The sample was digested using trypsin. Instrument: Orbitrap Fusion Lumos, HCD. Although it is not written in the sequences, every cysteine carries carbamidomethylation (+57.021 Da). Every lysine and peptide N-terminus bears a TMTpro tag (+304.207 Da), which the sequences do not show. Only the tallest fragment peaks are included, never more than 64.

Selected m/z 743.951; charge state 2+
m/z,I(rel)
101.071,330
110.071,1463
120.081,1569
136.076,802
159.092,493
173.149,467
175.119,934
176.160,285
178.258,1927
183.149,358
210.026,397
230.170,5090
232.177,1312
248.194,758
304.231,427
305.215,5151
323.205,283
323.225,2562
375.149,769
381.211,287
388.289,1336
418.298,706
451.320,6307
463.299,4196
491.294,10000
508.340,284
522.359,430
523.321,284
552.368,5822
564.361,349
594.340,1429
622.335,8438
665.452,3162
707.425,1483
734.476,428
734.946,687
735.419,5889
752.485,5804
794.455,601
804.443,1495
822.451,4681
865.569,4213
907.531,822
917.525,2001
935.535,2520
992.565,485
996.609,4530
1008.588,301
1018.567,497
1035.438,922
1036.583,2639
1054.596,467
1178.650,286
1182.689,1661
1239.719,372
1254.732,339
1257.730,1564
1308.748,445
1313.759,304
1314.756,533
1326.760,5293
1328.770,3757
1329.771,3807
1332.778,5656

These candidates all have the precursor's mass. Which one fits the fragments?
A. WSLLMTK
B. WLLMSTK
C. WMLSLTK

C - WMLSLTK. Matched b and y ions stand at 6 for A, 6 for B and 12 for C.

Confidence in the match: near certain, 99%
Assignments: 159.09 (W immonium); 305.22 (cleaved tag); 451.32 (y_1); 463.30 (a_1); 491.29 (b_1); 552.37 (y_2); 594.34 (a_2); 622.34 (b_2); 665.45 (y_3); 707.43 (a_3); 734.48 (y_4-18); 734.95 (precursor-18^2+); 735.42 (b_3); 752.49 (y_4); 794.46 (a_4); 804.44 (b_4-18); 822.45 (b_4); 865.57 (y_5); 917.53 (b_5-18); 935.54 (b_5); 996.61 (y_6); 1008.59 (a_6); 1018.57 (b_6-18); 1036.58 (b_6)